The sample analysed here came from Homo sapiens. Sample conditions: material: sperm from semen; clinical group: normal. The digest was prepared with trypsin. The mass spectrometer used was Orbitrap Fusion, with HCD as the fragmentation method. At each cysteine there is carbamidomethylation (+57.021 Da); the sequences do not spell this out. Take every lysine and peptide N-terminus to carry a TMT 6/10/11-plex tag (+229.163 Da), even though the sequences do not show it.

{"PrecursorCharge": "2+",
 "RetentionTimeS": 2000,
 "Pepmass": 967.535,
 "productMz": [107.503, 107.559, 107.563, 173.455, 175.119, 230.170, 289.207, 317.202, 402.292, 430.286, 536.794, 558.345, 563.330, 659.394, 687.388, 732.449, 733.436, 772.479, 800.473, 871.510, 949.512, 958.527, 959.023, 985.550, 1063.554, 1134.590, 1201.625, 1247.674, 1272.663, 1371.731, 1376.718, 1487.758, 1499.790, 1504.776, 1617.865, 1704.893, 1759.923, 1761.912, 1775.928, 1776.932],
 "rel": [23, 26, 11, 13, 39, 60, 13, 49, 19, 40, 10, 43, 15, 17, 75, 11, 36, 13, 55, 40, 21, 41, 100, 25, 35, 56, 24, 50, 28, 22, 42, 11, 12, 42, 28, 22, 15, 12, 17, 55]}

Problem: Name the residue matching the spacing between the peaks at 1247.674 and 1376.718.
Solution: The distance between the peaks is 129.044, which fits the residue mass of glutamate (E), 129.043.

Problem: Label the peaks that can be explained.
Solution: 175.119 (y1+ +R), 563.330 (y4+ +QFL), 733.436 (y6+ +AV), 949.512 (y8+ +SE), 1063.554 (y9+ +N), 1134.590 (y10+ +A), 1247.674 (y11+ +L), 1376.718 (y12+ +E), 1504.776 (y13+ +Q), 1617.865 (y14+ +L), 317.202 (b1+ +S), 430.286 (b2+ +L), 558.345 (b3+ +Q), 687.388 (b4+ +E), 800.473 (b5+ +L), 871.510 (b6+ +A), 985.550 (b7+ +N), 1201.625 (b9+ +SE), 1272.663 (b10+ +A), 1371.731 (b11+ +V), 1499.790 (b12+ +Q), 1487.758 (y13-NH3+), 289.207 (a1+), 402.292 (a2+), 659.394 (a4+), 772.479 (a5+), 958.527 (precursor-H2O++), 959.023 (precursor-NH3++), 230.170 (tag ion)

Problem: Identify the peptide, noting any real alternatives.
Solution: SLQELANSEAVQFLR, 0.99

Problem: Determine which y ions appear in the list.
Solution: y1, y4, y6, y8, y9, y10, y11, y12, y13 and y14.

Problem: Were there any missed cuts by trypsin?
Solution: Missed cleavages: none.

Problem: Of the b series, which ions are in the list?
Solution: b1, b2, b3, b4, b5, b6, b7, b9, b10, b11 and b12.